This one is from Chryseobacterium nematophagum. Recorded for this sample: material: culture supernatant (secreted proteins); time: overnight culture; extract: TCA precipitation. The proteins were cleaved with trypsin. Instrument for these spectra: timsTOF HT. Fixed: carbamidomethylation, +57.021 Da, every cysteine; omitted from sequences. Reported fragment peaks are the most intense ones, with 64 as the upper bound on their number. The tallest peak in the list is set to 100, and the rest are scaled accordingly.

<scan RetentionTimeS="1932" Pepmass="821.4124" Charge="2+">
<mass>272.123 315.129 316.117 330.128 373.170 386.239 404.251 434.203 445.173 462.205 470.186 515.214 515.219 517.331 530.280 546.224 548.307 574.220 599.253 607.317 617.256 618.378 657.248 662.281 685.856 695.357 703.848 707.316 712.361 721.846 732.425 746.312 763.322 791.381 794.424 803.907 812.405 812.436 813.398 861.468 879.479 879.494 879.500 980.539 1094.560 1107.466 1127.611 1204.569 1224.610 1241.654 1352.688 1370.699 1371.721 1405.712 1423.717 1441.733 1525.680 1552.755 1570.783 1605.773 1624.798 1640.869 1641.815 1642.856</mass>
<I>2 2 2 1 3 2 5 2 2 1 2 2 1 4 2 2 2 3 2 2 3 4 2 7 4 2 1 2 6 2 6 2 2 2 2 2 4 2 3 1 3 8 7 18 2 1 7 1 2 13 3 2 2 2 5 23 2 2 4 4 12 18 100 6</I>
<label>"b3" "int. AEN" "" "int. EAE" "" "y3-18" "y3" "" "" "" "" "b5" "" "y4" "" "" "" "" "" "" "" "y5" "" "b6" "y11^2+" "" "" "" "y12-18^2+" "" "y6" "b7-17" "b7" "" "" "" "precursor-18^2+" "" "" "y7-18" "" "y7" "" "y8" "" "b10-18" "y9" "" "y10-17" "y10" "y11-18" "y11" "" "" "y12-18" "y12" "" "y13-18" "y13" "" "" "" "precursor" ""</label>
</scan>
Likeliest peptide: AEAENFTFNTIKEK (high)
Monoisotopic mass: 1640.8046 Da | Error: +3.4 ppm | Matched intensity: 70% | Bond coverage: 11 of 13 | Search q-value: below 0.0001 | Order not fixed by the main ion series: K12-K14